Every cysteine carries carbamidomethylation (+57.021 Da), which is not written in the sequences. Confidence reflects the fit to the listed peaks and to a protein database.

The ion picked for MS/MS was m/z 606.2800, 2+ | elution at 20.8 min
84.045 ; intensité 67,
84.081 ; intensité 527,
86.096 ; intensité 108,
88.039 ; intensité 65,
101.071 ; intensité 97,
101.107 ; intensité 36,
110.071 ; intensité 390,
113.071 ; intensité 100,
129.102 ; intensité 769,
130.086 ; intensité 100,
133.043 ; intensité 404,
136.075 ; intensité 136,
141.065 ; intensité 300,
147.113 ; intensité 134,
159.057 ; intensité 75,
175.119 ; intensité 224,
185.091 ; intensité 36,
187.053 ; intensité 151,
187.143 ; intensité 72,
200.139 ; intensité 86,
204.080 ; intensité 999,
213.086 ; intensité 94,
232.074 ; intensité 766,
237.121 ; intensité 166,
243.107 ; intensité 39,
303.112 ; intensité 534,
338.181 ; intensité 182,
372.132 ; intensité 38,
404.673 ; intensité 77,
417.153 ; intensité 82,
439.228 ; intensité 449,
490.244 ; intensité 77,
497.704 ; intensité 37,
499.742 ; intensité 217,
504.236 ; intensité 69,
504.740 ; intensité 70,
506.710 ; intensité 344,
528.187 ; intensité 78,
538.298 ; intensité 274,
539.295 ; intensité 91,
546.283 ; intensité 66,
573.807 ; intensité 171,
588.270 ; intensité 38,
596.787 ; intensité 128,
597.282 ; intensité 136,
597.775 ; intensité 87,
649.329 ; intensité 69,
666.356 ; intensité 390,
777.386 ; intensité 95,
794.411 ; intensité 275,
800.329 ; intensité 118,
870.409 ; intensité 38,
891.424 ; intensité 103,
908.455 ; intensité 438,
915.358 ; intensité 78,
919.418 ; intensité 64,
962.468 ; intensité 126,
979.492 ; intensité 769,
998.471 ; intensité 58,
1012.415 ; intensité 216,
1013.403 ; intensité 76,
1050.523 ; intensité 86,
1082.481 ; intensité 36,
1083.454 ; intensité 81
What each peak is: 84.045 [imm Q-NH3], 101.071 [imm Q], 133.043 [a1], 136.075 [imm Y], 175.119 [y1], 204.080 [a2], 232.074 [b2], 243.107 [internal NQ], 303.112 [b3], 338.181 [y2], 417.153 [b4], 439.228 [y3], 490.244 [y8++], 528.187 [b5-NH3], 538.298 [y4], 649.329 [y5-NH3], 666.356 [y5], 777.386 [y6-NH3], 794.411 [y6], 891.424 [y7-NH3], 908.455 [y7], 962.468 [y8-NH3], 979.492 [y8], 1050.523 [y9]
Best match: CAANQQVTYR picked at isotope +1 [90%]
PTMs: only the fixed ones | Molecular formula: C49H79N17O17S | Theoretical neutral mass: 1209.5561 Da | Share of listed intensity explained: 55% | Organism: Homo sapiens | Measured neutral mass: 1210.545 Da (M+1 peak)

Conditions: Organism of origin: Homo sapiens. The sample: material: serum antibodies; clinical group: pemphigus; extract: desmoglein affinity-purified (bound) fraction; method: LC-MS/MS, Q Exactive Plus. Acquired with HCD fragmentation.